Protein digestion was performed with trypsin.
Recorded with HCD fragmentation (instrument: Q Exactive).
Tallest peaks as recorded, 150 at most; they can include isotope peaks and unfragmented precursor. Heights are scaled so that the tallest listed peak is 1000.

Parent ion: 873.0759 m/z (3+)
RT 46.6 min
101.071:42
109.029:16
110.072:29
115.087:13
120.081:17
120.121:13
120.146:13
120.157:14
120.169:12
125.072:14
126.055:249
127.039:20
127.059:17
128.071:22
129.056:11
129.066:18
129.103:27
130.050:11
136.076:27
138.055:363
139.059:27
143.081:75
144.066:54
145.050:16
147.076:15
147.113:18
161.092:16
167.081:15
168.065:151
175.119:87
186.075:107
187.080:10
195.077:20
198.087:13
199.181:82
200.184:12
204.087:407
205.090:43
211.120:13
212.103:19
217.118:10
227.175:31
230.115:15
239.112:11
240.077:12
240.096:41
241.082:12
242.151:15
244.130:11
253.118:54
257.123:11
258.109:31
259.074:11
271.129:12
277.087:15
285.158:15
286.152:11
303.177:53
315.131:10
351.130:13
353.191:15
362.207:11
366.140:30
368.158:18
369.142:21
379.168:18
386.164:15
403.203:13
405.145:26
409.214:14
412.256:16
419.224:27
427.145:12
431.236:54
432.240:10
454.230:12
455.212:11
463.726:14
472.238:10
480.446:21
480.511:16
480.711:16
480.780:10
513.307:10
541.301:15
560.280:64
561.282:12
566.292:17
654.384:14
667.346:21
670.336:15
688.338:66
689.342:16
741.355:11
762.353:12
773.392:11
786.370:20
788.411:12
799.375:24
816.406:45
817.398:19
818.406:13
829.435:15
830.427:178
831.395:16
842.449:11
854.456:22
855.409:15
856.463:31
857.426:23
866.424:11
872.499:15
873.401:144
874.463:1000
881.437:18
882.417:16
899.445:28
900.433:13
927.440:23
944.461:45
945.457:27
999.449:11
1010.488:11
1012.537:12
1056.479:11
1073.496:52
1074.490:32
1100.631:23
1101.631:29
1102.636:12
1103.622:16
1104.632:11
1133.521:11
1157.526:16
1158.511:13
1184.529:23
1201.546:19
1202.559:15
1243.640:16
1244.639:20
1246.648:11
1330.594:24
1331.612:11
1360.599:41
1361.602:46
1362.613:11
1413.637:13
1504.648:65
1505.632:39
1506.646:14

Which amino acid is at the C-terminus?
R, that is, arginine.

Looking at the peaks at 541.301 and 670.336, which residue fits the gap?
A gap of 129.035 fits glutamate (E), residue mass 129.043.

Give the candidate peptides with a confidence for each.
LIGQEETQLQM[+15.9949]EQEQQQEQQR - high, 99%

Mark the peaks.
175.119 is y1 | 199.181 is a2 | 688.338 is y5 | 560.280 is y4 | 431.236 is y3 | 303.177 is y2 | 1073.496 is y8 | 816.406 is y6 | 944.461 is y7 | 101.071 is immonium Q | 227.175 is b2 | 899.445 is b8 | 945.457 is y7 M+1 | 405.145 is int QM[+15.9949]E | 1330.594 is y10 | 799.375 is y6-NH3 | 1184.529 is y9-NH3 | 927.440 is y7-NH3 | 1201.546 is y9 | 881.437 is b8-H2O | 368.158 is int QEQ-H2O | 412.256 is b4 | 882.417 is b8-NH3 | 689.342 is y5 M+1 | 541.301 is b5 | 1202.559 is y9 M+1 | 386.164 is int QEQ | 670.336 is b6 | 463.726 is y7-H2O(2+) | 1158.511 is y18-H2O(2+) | 1413.637 is y11-CH4SO | 200.184 is a2 M+1 | 1012.537 is b9 | 561.282 is y4 M+1 | 1056.479 is y8-NH3 | 286.152 is y2-NH3 | 472.238 is int ETQL | 513.307 is a5 | 315.131 is int GQE | 432.240 is y3 M+1

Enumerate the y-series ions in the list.
y1, y2, y3, y4, y5, y6, y7, y8, y9 and y10.

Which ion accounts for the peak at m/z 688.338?
What appears at m/z 688.338 is y5, namely the last 5 residues (QEQQR), charge 1+.

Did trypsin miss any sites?
No site was missed.